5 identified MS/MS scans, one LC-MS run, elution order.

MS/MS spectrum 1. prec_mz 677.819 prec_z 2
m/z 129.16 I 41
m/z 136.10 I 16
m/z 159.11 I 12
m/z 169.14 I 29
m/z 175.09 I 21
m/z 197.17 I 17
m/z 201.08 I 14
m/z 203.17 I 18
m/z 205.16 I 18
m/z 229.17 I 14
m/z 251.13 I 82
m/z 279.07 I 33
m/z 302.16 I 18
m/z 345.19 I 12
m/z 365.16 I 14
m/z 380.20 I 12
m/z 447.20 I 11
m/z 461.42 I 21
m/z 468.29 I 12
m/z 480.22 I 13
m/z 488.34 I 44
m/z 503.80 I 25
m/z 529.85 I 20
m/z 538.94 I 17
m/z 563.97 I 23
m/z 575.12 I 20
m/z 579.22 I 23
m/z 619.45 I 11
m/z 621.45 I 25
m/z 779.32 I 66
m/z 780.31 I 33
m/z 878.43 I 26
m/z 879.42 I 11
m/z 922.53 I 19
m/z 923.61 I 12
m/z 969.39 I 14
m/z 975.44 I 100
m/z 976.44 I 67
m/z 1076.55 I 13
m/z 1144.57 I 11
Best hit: DYTPVCTTELGR
Reliability: very high
Peak identities: y1 (175.09), y3 (345.19), y7 (779.32), y8 (878.43), y9 (975.44), y9++ (488.34), y10 (1076.55), y10++ (538.94), b2 (279.07), b3 (380.20), y10-H2O++ (529.85), a2 (251.13), imm(Y) (136.10), y8 isotope (879.42), y9 isotope (976.44)

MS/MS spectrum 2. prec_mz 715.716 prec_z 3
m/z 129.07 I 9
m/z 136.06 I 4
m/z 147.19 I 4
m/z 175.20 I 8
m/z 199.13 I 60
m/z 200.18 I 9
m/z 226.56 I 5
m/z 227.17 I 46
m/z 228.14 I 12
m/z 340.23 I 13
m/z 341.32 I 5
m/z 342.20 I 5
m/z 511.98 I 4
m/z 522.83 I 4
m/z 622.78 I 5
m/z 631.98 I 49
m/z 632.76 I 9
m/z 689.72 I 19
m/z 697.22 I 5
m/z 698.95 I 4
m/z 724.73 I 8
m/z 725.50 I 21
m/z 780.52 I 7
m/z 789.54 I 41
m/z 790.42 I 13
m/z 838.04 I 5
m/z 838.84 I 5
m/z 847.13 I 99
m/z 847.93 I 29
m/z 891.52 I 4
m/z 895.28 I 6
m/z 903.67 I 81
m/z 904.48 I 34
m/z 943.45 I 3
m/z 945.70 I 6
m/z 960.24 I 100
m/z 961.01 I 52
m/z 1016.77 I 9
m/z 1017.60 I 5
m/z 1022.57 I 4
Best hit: IIILDEADSMTSAAQAALRR
Reliability: very high
Peak identities: y1 (175.20), y9 (943.45), y10++ (522.83), y12++ (631.98), y13++ (689.72), y14++ (724.73), y15++ (789.54), y16++ (847.13), y17++ (903.67), y18++ (960.24), y19++ (1016.77), b2 (227.17), b3 (340.23), y12-H2O++ (622.78), y16-H2O++ (838.04), a2 (199.13)

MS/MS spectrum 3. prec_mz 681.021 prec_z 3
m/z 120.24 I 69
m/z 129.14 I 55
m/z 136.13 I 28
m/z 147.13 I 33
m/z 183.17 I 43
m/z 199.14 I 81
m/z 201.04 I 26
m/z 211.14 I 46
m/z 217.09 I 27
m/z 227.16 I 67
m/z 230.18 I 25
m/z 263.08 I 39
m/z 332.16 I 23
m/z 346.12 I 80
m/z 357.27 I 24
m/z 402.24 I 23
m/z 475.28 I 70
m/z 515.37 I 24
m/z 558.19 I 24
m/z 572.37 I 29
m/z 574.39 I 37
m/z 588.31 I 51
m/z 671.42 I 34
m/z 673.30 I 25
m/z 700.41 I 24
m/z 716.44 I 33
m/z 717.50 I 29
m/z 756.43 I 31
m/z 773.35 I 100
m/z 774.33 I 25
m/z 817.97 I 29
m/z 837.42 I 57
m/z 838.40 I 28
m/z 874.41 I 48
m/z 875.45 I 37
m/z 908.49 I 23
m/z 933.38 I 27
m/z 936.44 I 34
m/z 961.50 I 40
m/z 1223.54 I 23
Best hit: LLSEEVFDFSTGQITQVK
Reliability: very high
Peak identities: y1 (147.13), y4 (475.28), y5 (588.31), y6 (716.44), y7 (773.35), y8 (874.41), y9 (961.50), y11 (1223.54), b2 (227.16), b5 (572.37), b6 (671.42), b8 (933.38), y1-H2O (129.14), y3-NH3 (357.27), a2 (199.14), imm(F) (120.24), y7 isotope (774.33)

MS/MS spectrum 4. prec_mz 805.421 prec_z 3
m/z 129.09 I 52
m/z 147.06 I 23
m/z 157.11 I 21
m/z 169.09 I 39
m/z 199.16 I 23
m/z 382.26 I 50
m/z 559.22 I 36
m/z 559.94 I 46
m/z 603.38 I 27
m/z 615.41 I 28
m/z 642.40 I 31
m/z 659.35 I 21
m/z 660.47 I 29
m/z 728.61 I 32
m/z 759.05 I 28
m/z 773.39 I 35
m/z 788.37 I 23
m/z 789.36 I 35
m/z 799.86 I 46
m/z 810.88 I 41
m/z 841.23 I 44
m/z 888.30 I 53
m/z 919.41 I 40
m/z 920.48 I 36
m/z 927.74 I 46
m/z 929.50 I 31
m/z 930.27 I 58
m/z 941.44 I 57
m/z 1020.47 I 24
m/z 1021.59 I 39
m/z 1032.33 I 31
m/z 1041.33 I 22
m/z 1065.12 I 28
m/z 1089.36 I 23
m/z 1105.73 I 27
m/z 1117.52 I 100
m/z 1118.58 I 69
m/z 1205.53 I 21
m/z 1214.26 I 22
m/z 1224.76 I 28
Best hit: GVPGVQIFMPALSPTMEEGNIVK
Reliability: high
Peak identities: y1 (147.06), y7 (788.37), y8 (919.41), y9 (1020.47), y10 (1117.52), y10++ (559.22), b2 (157.11), b9 (929.50), a2 or y1-H2O (129.09), y6 or y12++ (659.35), y10 isotope (1118.58)

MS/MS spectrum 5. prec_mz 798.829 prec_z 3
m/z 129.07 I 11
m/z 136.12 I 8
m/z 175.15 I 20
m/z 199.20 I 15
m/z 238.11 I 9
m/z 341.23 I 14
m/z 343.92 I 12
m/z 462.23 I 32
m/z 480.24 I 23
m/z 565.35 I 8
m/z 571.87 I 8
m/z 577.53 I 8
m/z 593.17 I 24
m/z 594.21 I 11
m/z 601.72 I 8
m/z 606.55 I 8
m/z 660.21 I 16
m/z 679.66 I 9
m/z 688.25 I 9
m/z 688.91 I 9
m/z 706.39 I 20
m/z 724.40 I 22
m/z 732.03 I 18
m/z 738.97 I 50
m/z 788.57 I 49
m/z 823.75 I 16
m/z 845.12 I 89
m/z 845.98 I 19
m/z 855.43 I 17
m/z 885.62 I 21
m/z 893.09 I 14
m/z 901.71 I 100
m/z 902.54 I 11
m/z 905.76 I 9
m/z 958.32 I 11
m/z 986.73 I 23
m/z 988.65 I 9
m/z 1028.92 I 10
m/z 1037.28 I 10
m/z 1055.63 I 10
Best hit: (pyro)-QLPTGLLLVTGPLAINRIPLRR
Reliability: high
Peak identities: y1 (175.15), y11++ (660.21), y12++ (688.91), y13++ (738.97), y14++ (788.57), y15++ (845.12), y16++ (901.71), y16+++ (601.72), y17++ (958.32), y18++ (986.73), y19++ (1037.28), y20+++ (724.40), b5 (480.24), b6 (593.17), b7 (706.39), b14++ (679.66), b5-H2O (462.23), a6 (565.35), b6 isotope (594.21)

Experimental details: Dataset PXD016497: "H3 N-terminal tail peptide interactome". Source species: Xenopus laevis. Conditions of this sample: material: egg extract; extract: biotinylated H3.3 N-terminal tail peptide pull-down, streptavidin beads. Proteolytic enzyme: trypsin. Precursors were fragmented using HCD; instrument: Orbitrap Fusion. The fragment scans are low resolution (about ±0.5 m/z).